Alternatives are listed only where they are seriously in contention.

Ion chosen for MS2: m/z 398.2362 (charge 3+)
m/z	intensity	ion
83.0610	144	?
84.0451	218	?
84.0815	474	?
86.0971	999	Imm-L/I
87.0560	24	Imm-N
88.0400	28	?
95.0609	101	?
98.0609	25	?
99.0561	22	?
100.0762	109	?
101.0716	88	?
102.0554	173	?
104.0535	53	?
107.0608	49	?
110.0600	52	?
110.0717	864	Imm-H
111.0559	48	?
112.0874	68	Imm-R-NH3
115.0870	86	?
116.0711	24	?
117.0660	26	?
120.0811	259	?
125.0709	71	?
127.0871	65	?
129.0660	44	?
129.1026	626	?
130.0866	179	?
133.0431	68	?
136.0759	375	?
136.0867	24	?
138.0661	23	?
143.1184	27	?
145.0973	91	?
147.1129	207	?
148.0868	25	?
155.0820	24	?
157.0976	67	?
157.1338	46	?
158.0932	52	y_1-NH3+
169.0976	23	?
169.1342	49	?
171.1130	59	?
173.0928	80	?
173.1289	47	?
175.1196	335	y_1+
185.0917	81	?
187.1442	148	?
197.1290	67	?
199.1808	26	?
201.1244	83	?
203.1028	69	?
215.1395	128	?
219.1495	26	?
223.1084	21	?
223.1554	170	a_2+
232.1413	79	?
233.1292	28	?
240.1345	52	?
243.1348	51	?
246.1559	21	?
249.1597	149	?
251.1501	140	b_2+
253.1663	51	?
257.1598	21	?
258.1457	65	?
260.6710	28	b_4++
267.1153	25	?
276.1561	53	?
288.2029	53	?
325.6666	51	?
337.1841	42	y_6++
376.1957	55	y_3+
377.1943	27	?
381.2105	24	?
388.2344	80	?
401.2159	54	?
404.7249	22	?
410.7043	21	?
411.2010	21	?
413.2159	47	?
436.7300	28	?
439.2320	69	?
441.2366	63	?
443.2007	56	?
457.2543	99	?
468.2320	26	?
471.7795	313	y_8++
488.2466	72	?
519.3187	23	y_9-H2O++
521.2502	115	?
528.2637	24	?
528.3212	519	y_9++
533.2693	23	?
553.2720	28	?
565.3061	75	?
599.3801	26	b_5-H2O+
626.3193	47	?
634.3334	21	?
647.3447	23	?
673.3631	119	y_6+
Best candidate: HLLRPSLNSR
Confidence: 99%
Mods: none
Elemental formula: C51H89N19O14
Mass error: +2.6 ppm
Bonds covered: 5 of 9
Precursor neutral mass: 1191.687 Da
Residues whose order the peaks leave open: L3-R4, P5-L7, N8-S9

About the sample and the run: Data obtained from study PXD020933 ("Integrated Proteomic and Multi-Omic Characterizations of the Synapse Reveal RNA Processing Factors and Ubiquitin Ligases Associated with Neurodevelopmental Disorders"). Organisms in this study: Homo sapiens and Mus musculus. Sample conditions: strain: hiPSC-derived induced neurons; material: induced neurons; time: 3 weeks; extract: postsynaptic density fraction. The peptides come from proteins digested with trypsin. Spectra were recorded on Q Exactive using HCD fragmentation.